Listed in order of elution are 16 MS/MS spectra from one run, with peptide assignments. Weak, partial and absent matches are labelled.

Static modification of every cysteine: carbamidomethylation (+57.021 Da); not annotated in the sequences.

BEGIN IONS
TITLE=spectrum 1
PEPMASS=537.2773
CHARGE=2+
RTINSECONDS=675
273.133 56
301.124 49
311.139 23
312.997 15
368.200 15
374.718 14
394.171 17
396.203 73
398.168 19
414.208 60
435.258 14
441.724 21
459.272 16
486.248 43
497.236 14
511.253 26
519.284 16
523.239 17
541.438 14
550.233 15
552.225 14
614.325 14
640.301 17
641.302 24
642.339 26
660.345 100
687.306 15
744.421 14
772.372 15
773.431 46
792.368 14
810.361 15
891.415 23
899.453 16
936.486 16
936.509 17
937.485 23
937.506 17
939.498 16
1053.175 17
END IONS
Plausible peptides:
1. HYLPETSVK [very high]
Theoretical neutral mass: 1072.5553 Da
Labelled peaks:
273.133 a_2+
301.124 b_2+
396.203 b_3-H2O+
414.208 b_3+
511.253 b_4+
640.301 b_5+
642.339 y_6-H2O+
660.345 y_6+
773.431 y_7+
810.361 b_7-H2O+
936.509 y_8+
937.506 y_8+ M+1

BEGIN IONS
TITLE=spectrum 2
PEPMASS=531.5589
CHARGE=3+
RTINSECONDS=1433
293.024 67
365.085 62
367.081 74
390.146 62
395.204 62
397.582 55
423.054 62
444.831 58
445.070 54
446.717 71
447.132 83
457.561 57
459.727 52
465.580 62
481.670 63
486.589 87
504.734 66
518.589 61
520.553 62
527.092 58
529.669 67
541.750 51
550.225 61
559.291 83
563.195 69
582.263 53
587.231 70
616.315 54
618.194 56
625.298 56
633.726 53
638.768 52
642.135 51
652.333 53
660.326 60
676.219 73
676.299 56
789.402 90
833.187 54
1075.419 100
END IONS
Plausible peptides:
1. NQGMDEELERDEK [very low]
Labelled peaks:
395.204 y_6++
459.727 y_7++
638.768 y_10-NH3++
789.402 y_6+

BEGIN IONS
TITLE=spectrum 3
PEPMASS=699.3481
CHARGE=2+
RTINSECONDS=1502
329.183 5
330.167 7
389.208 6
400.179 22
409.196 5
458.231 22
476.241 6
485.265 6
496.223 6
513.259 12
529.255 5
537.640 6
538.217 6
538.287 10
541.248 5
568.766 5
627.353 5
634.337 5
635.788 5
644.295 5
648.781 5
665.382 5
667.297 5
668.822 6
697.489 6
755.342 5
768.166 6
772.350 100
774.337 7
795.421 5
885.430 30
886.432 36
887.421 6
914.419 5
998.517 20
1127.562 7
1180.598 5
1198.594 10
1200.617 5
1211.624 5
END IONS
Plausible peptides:
1. AQAELLGAADEAT[Dehydrated]R [low]
2. AQAELLGAAD[Dehydrated]EATR [very low]
3. AQAELLGAADE[Dehydrated]ATR [very low]
These differ only in where the modification sits.
Labelled peaks, assuming the first:
400.179 b_4+
458.231 y_4+
485.265 a_5+
513.259 b_5+
644.295 y_6+
772.350 y_8+
885.430 y_9+
998.517 y_10+
1127.562 y_11+
1198.594 y_12+

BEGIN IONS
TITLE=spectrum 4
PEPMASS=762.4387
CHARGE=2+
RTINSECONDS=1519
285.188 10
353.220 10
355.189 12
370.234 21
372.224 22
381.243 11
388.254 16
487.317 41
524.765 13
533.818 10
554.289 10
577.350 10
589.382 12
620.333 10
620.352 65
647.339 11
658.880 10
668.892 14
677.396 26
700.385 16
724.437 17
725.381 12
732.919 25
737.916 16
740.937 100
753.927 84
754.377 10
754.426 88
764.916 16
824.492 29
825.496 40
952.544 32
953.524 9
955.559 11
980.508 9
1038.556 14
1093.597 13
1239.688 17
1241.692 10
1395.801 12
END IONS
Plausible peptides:
1. K[Carbamyl]LSSLQTHVVQLK [high]
Theoretical neutral mass: 1522.8831 Da
Labelled peaks:
285.188 b_2+
355.189 b_3-NH3+
372.224 b_3+
388.254 y_3+
487.317 y_4+
620.352 y_11++
700.385 b_6+
753.927 precursor-NH3++
754.426 precursor-NH3++ M+1
824.492 y_7+
952.544 y_8+
1239.688 y_11+

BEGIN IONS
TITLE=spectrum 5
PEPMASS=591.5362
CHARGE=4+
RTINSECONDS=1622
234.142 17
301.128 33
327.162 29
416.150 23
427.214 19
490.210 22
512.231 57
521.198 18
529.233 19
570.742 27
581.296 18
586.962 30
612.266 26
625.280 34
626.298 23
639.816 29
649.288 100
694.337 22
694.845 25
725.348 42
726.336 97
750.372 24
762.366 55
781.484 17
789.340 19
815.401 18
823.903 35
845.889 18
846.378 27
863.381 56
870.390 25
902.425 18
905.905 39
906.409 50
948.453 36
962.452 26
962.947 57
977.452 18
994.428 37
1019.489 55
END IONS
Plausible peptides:
1. PTQIIAGDRPDNHWLHYDSK [very high]
Theoretical neutral mass: 2362.1454 Da
Labelled peaks:
234.142 y_2+
327.162 b_3+
416.150 internal HYD
512.231 y_4+
529.233 internal LHYD
639.816 b_12++
649.288 y_5+
762.366 y_6+
870.390 y_14++
905.905 y_15++
906.409 y_15++ M+1
948.453 y_7+
962.452 y_16++
962.947 y_16++ M+1

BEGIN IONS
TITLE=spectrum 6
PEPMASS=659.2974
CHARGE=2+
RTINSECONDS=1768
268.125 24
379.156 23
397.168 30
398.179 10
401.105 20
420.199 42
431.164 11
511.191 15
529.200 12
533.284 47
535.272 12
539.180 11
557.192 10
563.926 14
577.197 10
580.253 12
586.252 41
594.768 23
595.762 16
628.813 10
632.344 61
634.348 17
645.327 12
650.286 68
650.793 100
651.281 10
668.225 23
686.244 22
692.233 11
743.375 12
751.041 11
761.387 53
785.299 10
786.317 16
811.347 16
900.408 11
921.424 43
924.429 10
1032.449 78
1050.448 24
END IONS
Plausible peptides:
1. EGVE[Dehydrated]CEVINMR [moderate]
2. E[Dehydrated]GVECEVINMR [very low]
These differ only in where the modification sits.
Labelled peaks, assuming the first:
268.125 b_3-H2O+
379.156 b_4-H2O+
397.168 b_4+
420.199 y_3+
529.200 a_5+
533.284 y_4+
539.180 b_5-H2O+
557.192 b_5+
586.252 y_10-NH3++
594.768 y_10++
632.344 y_5+
650.286 precursor-H2O++
650.793 precursor-NH3++
668.225 b_6-H2O+
686.244 b_6+
743.375 y_6-H2O+
761.387 y_6+
785.299 b_7+
921.424 y_7+
1032.449 y_8+

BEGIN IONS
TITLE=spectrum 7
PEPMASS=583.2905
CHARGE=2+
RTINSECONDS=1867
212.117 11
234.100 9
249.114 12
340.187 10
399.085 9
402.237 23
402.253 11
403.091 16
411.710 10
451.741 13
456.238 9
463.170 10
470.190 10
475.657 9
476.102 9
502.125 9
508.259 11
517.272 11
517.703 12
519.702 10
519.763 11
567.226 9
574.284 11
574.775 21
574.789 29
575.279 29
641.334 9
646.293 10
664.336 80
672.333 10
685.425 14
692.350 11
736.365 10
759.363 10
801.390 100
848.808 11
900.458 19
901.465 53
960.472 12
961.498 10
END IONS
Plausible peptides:
1. QHVHFDGLGR [very high]
Theoretical neutral mass: 1164.5788 Da
Labelled peaks:
402.253 y_4+
517.272 y_5+
574.284 precursor-H2O++
574.789 precursor-NH3++
664.336 y_6+
801.390 y_7+
900.458 y_8+

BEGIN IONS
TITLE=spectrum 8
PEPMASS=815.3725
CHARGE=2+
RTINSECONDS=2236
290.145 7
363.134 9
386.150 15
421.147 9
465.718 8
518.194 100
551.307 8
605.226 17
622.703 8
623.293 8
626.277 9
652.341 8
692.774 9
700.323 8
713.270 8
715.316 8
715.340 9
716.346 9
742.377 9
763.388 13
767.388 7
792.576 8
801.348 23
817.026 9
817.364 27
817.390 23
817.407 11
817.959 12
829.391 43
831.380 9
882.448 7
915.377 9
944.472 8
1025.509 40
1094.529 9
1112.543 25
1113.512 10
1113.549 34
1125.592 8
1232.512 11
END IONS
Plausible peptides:
1. HFLGPYNPVSPCQN [high]
Theoretical neutral mass: 1628.7406 Da
Labelled peaks:
421.147 y_3+
518.194 y_4+
605.226 y_5+
715.340 b_6+
801.348 y_7+
829.391 b_7+
915.377 y_8+
1025.509 b_9+
1094.529 b_10-H2O+
1112.543 b_10+
1232.512 y_11+

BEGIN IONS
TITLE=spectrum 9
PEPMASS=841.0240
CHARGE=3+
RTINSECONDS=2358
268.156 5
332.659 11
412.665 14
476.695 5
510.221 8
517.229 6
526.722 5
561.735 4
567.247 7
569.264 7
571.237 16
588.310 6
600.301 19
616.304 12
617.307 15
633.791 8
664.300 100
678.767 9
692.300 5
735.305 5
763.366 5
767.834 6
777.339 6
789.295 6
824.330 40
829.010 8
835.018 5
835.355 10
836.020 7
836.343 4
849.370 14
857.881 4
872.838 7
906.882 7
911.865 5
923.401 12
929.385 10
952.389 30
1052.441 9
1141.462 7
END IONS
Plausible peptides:
1. VKDCIFCELTDSTQCPGTSM[Oxidation]R [very high]
Theoretical neutral mass: 2520.0753 Da
Labelled peaks:
332.659 y_6++
412.665 y_7++
476.695 y_8++
510.221 y_4+
526.722 b_8++
561.735 y_10-H2O++
567.247 y_5+
588.310 a_5+
600.301 y_6-CH4SO+
616.304 b_5+
633.791 b_10++
664.300 y_6+
678.767 y_12++
735.305 y_13++
763.366 b_6+
824.330 y_7+
835.018 precursor-H2O+++
835.355 precursor-NH3+++
849.370 b_14++
923.401 b_7+
929.385 b_15++
952.389 y_8+
1052.441 b_8+

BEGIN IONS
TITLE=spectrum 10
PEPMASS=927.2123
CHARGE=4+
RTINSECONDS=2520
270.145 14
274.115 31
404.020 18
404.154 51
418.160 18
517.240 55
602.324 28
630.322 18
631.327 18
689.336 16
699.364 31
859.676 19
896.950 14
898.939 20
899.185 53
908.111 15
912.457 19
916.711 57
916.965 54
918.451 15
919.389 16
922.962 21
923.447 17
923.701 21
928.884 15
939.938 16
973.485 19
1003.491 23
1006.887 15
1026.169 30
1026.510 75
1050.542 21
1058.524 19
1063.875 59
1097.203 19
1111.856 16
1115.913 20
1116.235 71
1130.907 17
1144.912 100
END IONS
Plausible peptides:
1. LCSGVLGTVVHGK[Carbamyl]VLQHYQESDKGEELGPGNVQK [very low]
2. LCSGVLGTVVHGKVLQHYQESDK[Carbamyl]GEELGPGNVQK [very low]
3. LCSGVLGTVVHGKVLQHYQESDKGEELGPGNVQK[Carbamyl] [very low]
These differ only in where the modification sits.
Labelled peaks, assuming the first:
274.115 b_2+
404.154 internal CSGV
517.240 b_5+
602.324 a_6+
630.322 b_6+
699.364 y_7+
898.939 y_33++++
899.185 y_33++++ M+1
922.962 precursor-NH3++++
973.485 y_26+++
1026.169 y_28+++
1026.510 y_28+++ M+1
1063.875 y_29+++
1115.913 y_31+++
1144.912 y_32+++

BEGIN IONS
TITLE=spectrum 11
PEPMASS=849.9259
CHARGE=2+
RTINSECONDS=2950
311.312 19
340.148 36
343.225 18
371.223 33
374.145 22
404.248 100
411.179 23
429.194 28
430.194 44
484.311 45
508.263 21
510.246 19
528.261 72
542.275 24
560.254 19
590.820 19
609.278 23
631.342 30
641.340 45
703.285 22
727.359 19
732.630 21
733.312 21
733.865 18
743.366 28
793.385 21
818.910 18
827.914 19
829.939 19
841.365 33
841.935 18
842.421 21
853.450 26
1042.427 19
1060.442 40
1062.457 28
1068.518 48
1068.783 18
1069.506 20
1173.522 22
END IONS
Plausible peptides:
1. ITGVLM[Oxidation]TDSDFVSAVK [moderate]
Labelled peaks:
371.223 b_4+
404.248 y_4+
484.311 b_5+
631.342 b_6+
733.865 y_14-H2O++
793.385 y_15++
1068.518 y_10+

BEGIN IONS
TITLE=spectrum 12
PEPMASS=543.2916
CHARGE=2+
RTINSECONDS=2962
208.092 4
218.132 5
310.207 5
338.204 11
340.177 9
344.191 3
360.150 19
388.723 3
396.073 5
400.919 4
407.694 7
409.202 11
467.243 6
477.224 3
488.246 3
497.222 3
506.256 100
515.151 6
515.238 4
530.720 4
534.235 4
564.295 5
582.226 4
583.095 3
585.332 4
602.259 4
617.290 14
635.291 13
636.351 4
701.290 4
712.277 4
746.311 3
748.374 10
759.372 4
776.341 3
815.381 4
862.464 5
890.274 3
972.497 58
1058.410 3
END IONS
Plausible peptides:
1. LQ[Ammonia-loss]LLEPFDK [moderate]
Labelled peaks:
208.092 b_2-NH3+
310.207 a_3+
338.204 b_3+
360.150 internal PFD
409.202 y_3+
467.243 internal Q[Ammonia-loss]LLE
488.246 y_4-H2O+
506.256 y_4+
617.290 y_5-H2O+
635.291 y_5+
748.374 y_6+
972.497 y_8+

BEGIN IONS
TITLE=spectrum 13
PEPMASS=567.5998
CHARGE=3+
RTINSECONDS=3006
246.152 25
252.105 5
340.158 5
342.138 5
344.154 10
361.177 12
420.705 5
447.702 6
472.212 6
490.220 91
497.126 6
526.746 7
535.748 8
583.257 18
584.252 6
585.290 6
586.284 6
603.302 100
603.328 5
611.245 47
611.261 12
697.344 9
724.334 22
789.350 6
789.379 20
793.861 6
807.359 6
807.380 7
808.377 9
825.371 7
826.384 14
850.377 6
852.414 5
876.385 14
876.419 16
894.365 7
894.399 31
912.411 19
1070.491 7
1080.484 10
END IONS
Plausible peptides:
1. [Glu->pyro-Glu]-ETFNHLTSWLEDAR [moderate]
Labelled peaks:
246.152 y_2+
252.105 internal NH
342.138 b_3-H2O+
344.154 y_3-NH3+
361.177 y_3+
447.702 b_8-H2O++
472.212 y_4-H2O+
490.220 y_4+
583.257 a_5+
585.290 y_5-H2O+
586.284 y_5-NH3+
603.302 y_5+
611.245 b_5+
724.334 b_6+
789.379 y_6+
825.371 b_7+
876.419 y_7+
894.399 b_8-H2O+
912.411 b_8+
1080.484 b_9-H2O+

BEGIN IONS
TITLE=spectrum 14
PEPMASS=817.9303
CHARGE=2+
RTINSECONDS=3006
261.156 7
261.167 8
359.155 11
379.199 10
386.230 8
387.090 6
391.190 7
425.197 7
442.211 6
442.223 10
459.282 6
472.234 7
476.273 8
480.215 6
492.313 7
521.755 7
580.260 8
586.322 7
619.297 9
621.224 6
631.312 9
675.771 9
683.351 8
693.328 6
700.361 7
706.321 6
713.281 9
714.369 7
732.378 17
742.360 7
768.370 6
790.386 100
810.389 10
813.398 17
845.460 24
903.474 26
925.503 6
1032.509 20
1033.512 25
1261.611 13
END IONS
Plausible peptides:
1. IFITQQ[Deamidated]IPISDSSGK [very high]
Theoretical neutral mass: 1633.8563 Da
Labelled peaks:
261.156 b_2+
359.155 internal TQQ[Deamidated]
472.234 internal ITQQ[Deamidated]
580.260 y_6+
586.322 b_5-NH3+
631.312 y_12++
693.328 y_7+
714.369 b_6-H2O+
732.378 b_6+
790.386 y_8+
845.460 b_7+
903.474 y_9+
925.503 b_8-NH3+
1032.509 y_10+
1033.512 y_10+ M+1
1261.611 y_12+

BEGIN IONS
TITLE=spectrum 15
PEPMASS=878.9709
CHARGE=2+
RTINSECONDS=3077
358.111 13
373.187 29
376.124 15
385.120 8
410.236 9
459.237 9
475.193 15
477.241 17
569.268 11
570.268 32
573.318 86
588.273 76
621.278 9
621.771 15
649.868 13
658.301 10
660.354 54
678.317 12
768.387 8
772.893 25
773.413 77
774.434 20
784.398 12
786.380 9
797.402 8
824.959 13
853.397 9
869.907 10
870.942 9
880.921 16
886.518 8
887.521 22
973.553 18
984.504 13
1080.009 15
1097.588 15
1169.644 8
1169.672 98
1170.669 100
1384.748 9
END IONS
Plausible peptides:
1. VLCSQPVSILSPN[Deamidated]TLK [high]
Theoretical neutral mass: 1755.9441 Da
Labelled peaks:
373.187 b_3+
376.124 internal CSQ
459.237 y_4-NH3+
570.268 b_5-H2O+
573.318 y_5+
588.273 b_5+
660.354 y_6+
772.893 y_14++
784.398 b_7+
886.518 y_8+
973.553 y_9+
984.504 b_9+
1097.588 b_10+
1169.672 y_11+
1170.669 y_11+ M+1
1384.748 y_13+

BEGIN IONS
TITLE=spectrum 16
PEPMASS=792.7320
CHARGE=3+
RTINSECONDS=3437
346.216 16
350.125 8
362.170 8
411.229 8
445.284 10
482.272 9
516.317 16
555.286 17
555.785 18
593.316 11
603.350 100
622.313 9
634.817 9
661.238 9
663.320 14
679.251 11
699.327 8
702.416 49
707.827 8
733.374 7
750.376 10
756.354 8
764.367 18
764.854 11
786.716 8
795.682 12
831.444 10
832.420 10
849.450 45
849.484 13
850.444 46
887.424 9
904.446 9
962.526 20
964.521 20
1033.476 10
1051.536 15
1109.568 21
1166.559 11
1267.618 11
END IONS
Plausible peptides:
1. NLHNITGVLM[Oxidation]TDSDFVSAVK[Carbamyl]R [high]
Theoretical neutral mass: 2375.1903 Da
Labelled peaks:
346.216 y_2+
362.170 internal LM[Oxidation]T
445.284 y_3+
516.317 y_4+
555.286 b_10++
555.785 b_10++ M+1
603.350 y_5+
663.320 b_12++
699.327 y_12-NH3++
702.416 y_6+
707.827 y_12++
750.376 b_7+
764.367 b_14++
786.716 precursor-H2O+++
831.444 b_8-H2O+
832.420 b_8-NH3+
849.450 b_8+
849.484 y_7+
887.424 b_16++
962.526 b_9+
964.521 y_8+
1051.536 y_9+
1109.568 b_10+
1166.559 y_10+
1267.618 y_11+

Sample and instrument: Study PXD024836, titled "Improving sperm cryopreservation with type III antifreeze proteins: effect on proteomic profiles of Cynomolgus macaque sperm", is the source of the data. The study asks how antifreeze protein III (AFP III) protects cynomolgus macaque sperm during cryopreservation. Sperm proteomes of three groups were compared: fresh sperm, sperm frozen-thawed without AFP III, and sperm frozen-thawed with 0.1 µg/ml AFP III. The sample: organism: Macaca fascicularis; material: sperm. The digesting enzyme was trypsin. The spectra were recorded on timsTOF Pro.